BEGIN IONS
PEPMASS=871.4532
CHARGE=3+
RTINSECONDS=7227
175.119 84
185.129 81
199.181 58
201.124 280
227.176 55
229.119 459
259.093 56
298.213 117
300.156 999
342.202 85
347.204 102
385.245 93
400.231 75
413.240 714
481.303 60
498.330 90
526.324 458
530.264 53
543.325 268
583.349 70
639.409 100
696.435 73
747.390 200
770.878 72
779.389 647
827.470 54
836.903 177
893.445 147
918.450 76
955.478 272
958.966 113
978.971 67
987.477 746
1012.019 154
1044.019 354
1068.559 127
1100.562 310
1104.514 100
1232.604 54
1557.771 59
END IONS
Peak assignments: y(1) at 175.12, y(3) at 347.20, y(5) at 543.33, y(8) at 918.45, y(10) at 1104.51, y(11) at 1232.60, y(14) at 1557.77, y(14)^2 at 779.39, y(15)^2 at 836.90, y(16)^2 at 893.45, y(17)^2 at 958.97, y(18)^2 at 987.48, y(19)^2 at 1044.02, y(20)^2 at 1100.56, b(2) at 229.12, b(3) at 300.16, b(4) at 413.24, b(5) at 526.32, b(6) at 639.41, b(7) at 696.44, b(8) at 827.47, y(14)-CH4SO^2 at 747.39, y(14)-NH3^2 at 770.88, y(18)-CH4SO^2 at 955.48, y(18)-NH3^2 at 978.97, y(19)-CH4SO^2 at 1012.02, y(20)-CH4SO^2 at 1068.56, a(2) at 201.12, a(4) at 385.25, a(5) at 498.33, internal-LA at 185.13, internal-IL-CO at 199.18, internal-IL at 227.18, internal-LAI at 298.21
First choice: DLAILLGMLDPVEKDANNM(+15.99)PVTAR (99%)
Formula: C112H190N30O37S2
Calculated mass: 2611.3350 Da
Precursor error: +1.1 ppm
Cleavages seen: 15 of 23
Protein: Peroxiredoxin-6 (Prdx6, Q6A0D0)
Location: 112-135
Protein's organism: Mus musculus
Observed mass: 2611.338 Da

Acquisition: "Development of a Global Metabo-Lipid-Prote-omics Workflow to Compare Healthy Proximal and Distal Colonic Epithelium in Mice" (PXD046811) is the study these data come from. Source organism: Mus musculus. Recorded for this sample: genotype: wild type; health: healthy. Digestion enzyme: trypsin. Instrument used: Q Exactive HF-X. Fragmentation used: HCD.